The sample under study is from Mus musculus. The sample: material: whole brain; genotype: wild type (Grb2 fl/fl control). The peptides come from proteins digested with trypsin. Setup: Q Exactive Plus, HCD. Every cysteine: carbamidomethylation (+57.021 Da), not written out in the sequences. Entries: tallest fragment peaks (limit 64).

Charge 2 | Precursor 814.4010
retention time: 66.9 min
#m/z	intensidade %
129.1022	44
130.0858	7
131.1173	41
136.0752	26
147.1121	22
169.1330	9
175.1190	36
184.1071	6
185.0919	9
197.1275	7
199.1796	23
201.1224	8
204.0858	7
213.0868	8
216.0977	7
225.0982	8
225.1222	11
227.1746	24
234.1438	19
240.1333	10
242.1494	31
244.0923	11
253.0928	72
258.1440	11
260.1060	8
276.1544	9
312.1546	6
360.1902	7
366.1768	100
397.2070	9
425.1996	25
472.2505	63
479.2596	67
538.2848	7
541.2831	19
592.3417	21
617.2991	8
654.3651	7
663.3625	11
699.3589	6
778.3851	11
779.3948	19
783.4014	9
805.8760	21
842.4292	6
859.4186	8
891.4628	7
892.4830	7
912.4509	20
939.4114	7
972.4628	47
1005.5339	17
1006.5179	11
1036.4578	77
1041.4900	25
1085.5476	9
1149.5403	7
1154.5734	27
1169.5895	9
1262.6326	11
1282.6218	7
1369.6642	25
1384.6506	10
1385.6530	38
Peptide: DHLLIPVSNSEM(ox)EK
P(correct): 99%
Not ruled out: none found
Modified residues: oxidation on M12 | Chemical formula: C69H114N18O25S | Monoisotopic mass: 1626.7923 Da | Error: -3.0 ppm | Share of listed intensity explained: 41% | Source protein: N(G),N(G)-dimethylarginine dimethylaminohydrolase 1 (Ddah1, Q9CWS0) | Protein positions: 254-267 | Protein's organism: Mus musculus
Identified fragments: 129.1022 y_1-18; 130.0858 y_1-17; 147.1121 y_1; 225.0982 a_2; 253.0928 b_2; 258.1440 y_2-18; 276.1544 y_2; 366.1768 b_3; 479.2596 b_4; 592.3417 b_5; 939.4114 y_8; 972.4628 y_9-64; 1036.4578 y_9; 1085.5476 y_10-64; 1149.5403 y_10; 1262.6326 y_11